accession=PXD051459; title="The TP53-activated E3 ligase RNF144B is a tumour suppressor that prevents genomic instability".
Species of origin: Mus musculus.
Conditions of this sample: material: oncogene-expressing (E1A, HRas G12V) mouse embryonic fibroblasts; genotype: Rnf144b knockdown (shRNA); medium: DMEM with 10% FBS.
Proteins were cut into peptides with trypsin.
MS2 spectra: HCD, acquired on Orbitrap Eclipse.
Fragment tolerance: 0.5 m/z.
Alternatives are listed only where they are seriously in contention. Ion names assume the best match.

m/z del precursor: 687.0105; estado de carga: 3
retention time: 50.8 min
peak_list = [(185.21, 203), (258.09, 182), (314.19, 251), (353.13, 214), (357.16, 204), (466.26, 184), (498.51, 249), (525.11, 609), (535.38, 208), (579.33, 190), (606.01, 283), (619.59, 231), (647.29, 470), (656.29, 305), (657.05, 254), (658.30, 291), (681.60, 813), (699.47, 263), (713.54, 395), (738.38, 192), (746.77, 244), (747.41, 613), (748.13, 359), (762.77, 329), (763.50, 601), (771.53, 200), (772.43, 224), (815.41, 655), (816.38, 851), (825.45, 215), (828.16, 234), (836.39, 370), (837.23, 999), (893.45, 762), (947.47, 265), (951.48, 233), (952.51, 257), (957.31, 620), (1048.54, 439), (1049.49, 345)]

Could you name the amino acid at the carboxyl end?
The residue is lysine (K).

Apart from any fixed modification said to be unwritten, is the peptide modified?
Yes, report carbamidomethylation on C12.

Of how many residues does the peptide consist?
It has 17 residues.

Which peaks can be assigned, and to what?
y4 (535.38), y7²⁺ (466.26), b3 (357.16), b6 (658.30), b7 (771.53), b12²⁺ (713.54), b13²⁺ (762.77), b14²⁺ (836.39), b16²⁺ (957.31), b9-H2O²⁺ (498.51), a2 or y2-NH3 (258.09)

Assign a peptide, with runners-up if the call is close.
REAPFGLQNDHC(cam)VFLQK
Estimated confidence: 99%

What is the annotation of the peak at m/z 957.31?
The signal at m/z 957.31 corresponds to b16²⁺, namely the first 16 residues (REAPFGLQNDHCVFLQ), charge 2+.

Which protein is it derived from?
Transforming acidic coiled-coil-containing protein 3 (Tacc3, Q9JJ11), residues 78 to 94.

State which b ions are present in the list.
b3, b6, b7, b12, b13, b14 and b16.

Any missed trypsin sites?
Yes; the enzyme missed 1, after R1.